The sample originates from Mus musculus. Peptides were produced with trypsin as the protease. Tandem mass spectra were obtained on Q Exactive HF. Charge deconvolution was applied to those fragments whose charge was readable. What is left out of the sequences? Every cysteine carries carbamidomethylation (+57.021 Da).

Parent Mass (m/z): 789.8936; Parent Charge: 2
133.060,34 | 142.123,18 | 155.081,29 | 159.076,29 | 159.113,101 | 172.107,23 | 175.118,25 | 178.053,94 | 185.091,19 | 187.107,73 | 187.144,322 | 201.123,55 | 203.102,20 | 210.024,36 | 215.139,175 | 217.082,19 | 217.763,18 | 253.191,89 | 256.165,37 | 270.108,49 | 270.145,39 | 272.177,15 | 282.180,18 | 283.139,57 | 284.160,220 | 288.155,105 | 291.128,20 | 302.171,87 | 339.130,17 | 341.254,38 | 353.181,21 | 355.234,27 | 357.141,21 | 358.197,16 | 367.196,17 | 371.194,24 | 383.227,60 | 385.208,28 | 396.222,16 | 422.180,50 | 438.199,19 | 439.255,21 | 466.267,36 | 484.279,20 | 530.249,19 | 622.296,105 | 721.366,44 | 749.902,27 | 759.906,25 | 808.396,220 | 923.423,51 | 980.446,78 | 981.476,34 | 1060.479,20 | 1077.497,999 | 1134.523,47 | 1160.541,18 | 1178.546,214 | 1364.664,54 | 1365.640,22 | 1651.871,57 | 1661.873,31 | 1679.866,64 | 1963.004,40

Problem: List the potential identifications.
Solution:
- TLSVTPGDSVSLSCR (prob. 0.99)

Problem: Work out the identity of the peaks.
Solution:
  175.118 y1
  422.180 y3
  622.296 y5
  721.366 y6
  808.396 y7
  923.423 y8
  980.446 y9
  1077.497 y10
  1178.546 y11
  215.139 b2
  302.171 b3
  1060.479 y10-NH3
  530.249 y10-H2O 2+
  1160.541 y11-H2O
  284.160 b3-H2O
  383.227 b4-H2O
  484.279 b5-H2O
  187.144 a2
  155.081 internal PG
  159.113 internal SV-CO
  187.107 internal SV
  201.123 internal LS
  270.108 internal PGD
  270.145 internal SVT-H2O
  288.155 internal SVT
  357.141 internal PGDS
  385.208 internal SVTP

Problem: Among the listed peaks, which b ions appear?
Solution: b2 and b3.